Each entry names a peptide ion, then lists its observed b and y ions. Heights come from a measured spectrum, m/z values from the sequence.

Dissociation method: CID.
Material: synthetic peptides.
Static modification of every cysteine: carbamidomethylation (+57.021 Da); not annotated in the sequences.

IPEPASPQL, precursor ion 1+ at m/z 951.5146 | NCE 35
'340.19' '82' b_3, '357.21' '348' y_3, '437.24' '7' b_4, '444.25' '115' y_4, '508.28' '85' b_5, '515.28' '6' y_5, '595.31' '450' b_6, '612.34' '999' y_6, '692.36' '26' b_7, '741.38' '66' y_7
'820.42' '267' b_8, '838.43' '301' y_8

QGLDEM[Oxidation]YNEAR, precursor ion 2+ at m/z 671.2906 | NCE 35
'246.16' '465' y_2, '299.17' '117' b_3, '375.20' '405' y_3, '400.17' '28' y_6++, '414.20' '86' b_4, '464.70' '53' y_7++, '489.24' '815' y_4, '522.21' '135' y_8++, '543.24' '53' b_5, '578.75' '211' y_9++
'607.26' '81' y_10++, '652.30' '999' y_5, '690.28' '21' b_6, '799.34' '799' y_6, '853.34' '38' b_7, '928.38' '519' y_7, '967.38' '57' b_8, '1043.41' '409' y_8, '1096.43' '76' b_9, '1156.49' '77' y_9
'1167.46' '30' b_10, '1213.52' '36' y_10

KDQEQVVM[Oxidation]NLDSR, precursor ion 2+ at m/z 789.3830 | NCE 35
'244.13' '71' b_2, '262.15' '975' y_2, '364.68' '15' b_6++, '372.19' '43' b_3, '377.18' '199' y_3, '414.22' '24' b_7++, '475.24' '54' y_8++, '487.73' '40' b_8++, '490.26' '99' y_4, '501.23' '187' b_4
'539.27' '49' y_9++, '601.30' '94' b_10++, '603.79' '20' y_10++, '604.30' '359' y_5, '629.29' '136' b_5, '658.81' '114' b_11++, '667.82' '37' y_11++, '702.33' '34' b_12++, '725.34' '467' y_12++, '728.36' '378' b_6
'751.34' '490' y_6, '827.43' '338' b_7, '850.41' '513' y_7, '949.48' '383' y_8, '974.46' '125' b_8, '1077.54' '315' y_9, '1088.50' '46' b_9, '1201.59' '104' b_10, '1206.58' '196' y_10, '1316.62' '999' b_11
'1334.64' '159' y_11, '1449.66' '205' y_12

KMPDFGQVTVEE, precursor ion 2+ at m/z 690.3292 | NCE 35
'260.14' '93' b_2, '277.10' '200' y_2, '338.66' '1' b_6++, '357.20' '14' b_3, '376.17' '83' y_3, '402.69' '2' b_7++, '452.22' '4' b_8++, '472.22' '78' b_4, '477.22' '182' y_4, '502.75' '33' b_9++
'552.28' '88' b_10++, '576.29' '107' y_5, '616.80' '497' b_11++, '619.29' '121' b_5, '676.31' '33' b_6, '704.35' '18' y_6, '761.37' '101' y_7, '804.37' '169' b_7, '903.44' '512' b_8, '908.44' '82' y_8
'1004.49' '306' b_9, '1023.46' '16' y_9, '1103.56' '999' b_10, '1120.52' '327' y_10, '1232.60' '175' b_11, '1251.56' '4' y_11

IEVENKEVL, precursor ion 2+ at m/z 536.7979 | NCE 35
'231.17' '99' y_2, '243.13' '464' b_2, '301.68' '8' y_5++, '342.20' '113' b_3, '357.20' '26' b_6++, '360.21' '9' y_3, '366.20' '10' y_6++, '415.73' '69' y_7++, '421.72' '165' b_7++, '471.24' '999' b_4
'471.25' '999' b_8++, '480.26' '60' y_8++, '488.31' '32' y_4, '585.29' '52' b_5, '602.35' '137' y_5, '713.38' '72' b_6, '731.39' '211' y_6, '830.46' '777' y_7, '842.43' '545' b_7, '941.49' '808' b_8
'959.50' '49' y_8

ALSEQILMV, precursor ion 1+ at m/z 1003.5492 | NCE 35
'362.21' '1' y_3, '401.20' '12' b_4, '475.29' '2' y_4, '529.26' '49' b_5, '603.35' '13' y_5, '642.35' '269' b_6, '732.40' '12' y_6, '755.43' '691' b_7, '819.43' '15' y_7, '886.47' '999' b_8

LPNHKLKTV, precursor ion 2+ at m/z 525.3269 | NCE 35
'211.14' '42' b_2, '219.13' '185' y_2, '295.67' '1' b_5++, '325.19' '35' b_3, '347.23' '98' y_3, '352.22' '9' b_6++, '363.24' '76' y_6++, '416.26' '852' b_7++, '420.26' '354' y_7++, '460.31' '254' y_4
'462.25' '67' b_4, '466.79' '691' b_8++, '468.78' '999' y_8++, '588.41' '114' y_5, '590.34' '114' b_5, '703.42' '117' b_6, '725.47' '160' y_6, '831.52' '278' b_7, '839.51' '123' y_7, '932.57' '46' b_8
'936.56' '28' y_8

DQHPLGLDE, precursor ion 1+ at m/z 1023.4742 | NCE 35
'376.17' '5' y_3, '381.15' '138' b_3, '433.19' '15' y_4, '478.20' '19' b_4, '546.28' '49' y_5, '591.29' '96' b_5, '643.33' '999' y_6, '648.31' '97' b_6, '761.39' '447' b_7, '780.39' '231' y_7
'876.42' '389' b_8, '908.45' '150' y_8